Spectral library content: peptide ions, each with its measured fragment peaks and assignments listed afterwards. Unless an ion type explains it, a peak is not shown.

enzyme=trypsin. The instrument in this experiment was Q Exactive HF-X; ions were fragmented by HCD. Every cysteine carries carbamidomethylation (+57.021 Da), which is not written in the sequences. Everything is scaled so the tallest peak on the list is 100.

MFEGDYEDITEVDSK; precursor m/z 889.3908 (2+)
104.0547 ... 15 <M immonium>; 120.0829 ... 19 <F immonium>; 136.0778 ... 8 <Y immonium>; 147.1154 ... 7 <y1>; 234.1479 ... 20 <y2>; 249.1275 ... 7 <int FE-CO>
251.1250 ... 100 <a2>; 277.1226 ... 12 <int FE>; 279.1207 ... 45 <b2>; 302.1031 ... 6 <int EGD>; 349.1762 ... 20 <y3>; 408.1649 ... 14 <b3>
448.2463 ... 14 <y4>; 449.1756 ... 8 <int FEGD>; 577.2944 ... 8 <y5>; 580.2113 ... 7 <b5>; 678.3412 ... 25 <y6>; 791.4238 ... 13 <y7>
906.4559 ... 22 <y8>; 1035.4962 ... 23 <y9>; 1198.5668 ... 18 <y10>; 1313.5896 ... 6 <y11>; 1370.6157 ... 29 <y12>; 1499.6620 ... 20 <y13>
Estimated probability: 0.99

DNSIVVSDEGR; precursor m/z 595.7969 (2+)
230.0807 ... 37 <b2>; 299.1030 ... 66 <b3-H2O>; 317.1139 ... 35 <b3>; 361.1884 ... 21 <y3>; 412.1868 ... 23 <b4-H2O>; 430.1995 ... 12 <b4>
563.2504 ... 38 <y5>; 662.3200 ... 67 <y6>; 761.3896 ... 100 <y7>; 874.4732 ... 17 <y8>; 961.5065 ... 14 <y9>
Estimated probability: 0.99

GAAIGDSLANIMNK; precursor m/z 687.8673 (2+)
101.0728 ... 9 <a2>; 129.0679 ... 23 <b2>; 129.1042 ... 13 <y1-H2O>; 147.1150 ... 13 <y1>; 157.1358 ... 29 <int AI-CO>; 173.1311 ... 15 <int SL-CO>
183.1154 ... 13 <int SL-H2O>; 185.1315 ... 10 <int AI>; 200.1059 ... 100 <b3>; 201.1263 ... 18 <int SL>; 228.1378 ... 10 <int NI>; 261.1593 ... 19 <y2>
285.1961 ... 29 <a4>; 313.1917 ... 10 <b4>; 392.2019 ... 26 <y3>; 505.2874 ... 11 <y4>; 619.3314 ... 14 <y5>; 690.3696 ... 25 <y6>
803.4603 ... 9 <y7>; 890.4899 ... 16 <y8>; 1005.5178 ... 15 <y9>; 1062.5397 ... 77 <y10>; 1175.6255 ... 9 <y11>
Estimated probability: 0.99

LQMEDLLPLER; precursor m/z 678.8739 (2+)
175.1217 ... 25 <y1>; 183.1517 ... 10 <int LP-CO>; 199.1835 ... 21 <int LL-CO>; 211.1479 ... 10 <int LP>; 225.1266 ... 26 <b2-NH3>; 227.1790 ... 12 <int LL>
242.1535 ... 83 <b2>; 514.3060 ... 69 <y4>; 613.3225 ... 12 <y10-H2O²⁺>; 627.3908 ... 26 <y5>; 740.4783 ... 26 <y6>; 855.5089 ... 31 <y7>
984.5479 ... 36 <y8>; 1115.5931 ... 100 <y9>
Estimated probability: 0.99